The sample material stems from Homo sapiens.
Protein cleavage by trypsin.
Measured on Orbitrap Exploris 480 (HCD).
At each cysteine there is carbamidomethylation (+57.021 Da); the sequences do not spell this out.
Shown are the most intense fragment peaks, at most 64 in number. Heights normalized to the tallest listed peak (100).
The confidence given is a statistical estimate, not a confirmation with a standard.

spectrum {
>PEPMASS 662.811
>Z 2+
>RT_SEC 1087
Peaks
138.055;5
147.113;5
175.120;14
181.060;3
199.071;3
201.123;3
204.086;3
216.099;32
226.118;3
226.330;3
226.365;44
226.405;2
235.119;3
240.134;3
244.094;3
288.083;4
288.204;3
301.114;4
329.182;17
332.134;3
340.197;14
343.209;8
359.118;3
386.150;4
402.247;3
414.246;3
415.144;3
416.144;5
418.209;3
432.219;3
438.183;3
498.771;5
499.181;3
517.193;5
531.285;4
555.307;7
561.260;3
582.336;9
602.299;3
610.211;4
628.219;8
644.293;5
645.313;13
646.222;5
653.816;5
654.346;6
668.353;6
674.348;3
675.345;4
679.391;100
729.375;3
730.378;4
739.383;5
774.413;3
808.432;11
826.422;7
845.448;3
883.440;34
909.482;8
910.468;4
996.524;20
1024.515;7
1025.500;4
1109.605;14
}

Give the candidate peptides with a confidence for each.
GAGDDTEPPAAPAR
Probability correct: 0.99

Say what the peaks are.
- 679.391: y7
- 175.120: y1
- 340.197: y7^2+
- 808.432: y8
- 582.336: y6
- 909.482: y9
- 343.209: y3
- 628.219: b7-H2O
- 1024.515: y10
- 517.193: b6
- 416.144: b5
- 646.222: b7
- 653.816: precursor-H2O^2+
- 301.114: b4
- 288.083: internal GDD
- 561.260: y11-H2O^2+
- 414.246: y4
- 240.134: internal PAA
- 244.094: internal AGD
- 499.181: b6-H2O
- 359.118: internal AGDD

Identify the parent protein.
Voltage-dependent calcium channel beta subunit-associated regulatory protein (CBARP, Q8N350), residues 512 to 525.

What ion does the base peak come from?
m/z 679.391: y7, the last 7 residues (PPAAPAR), charge 1+.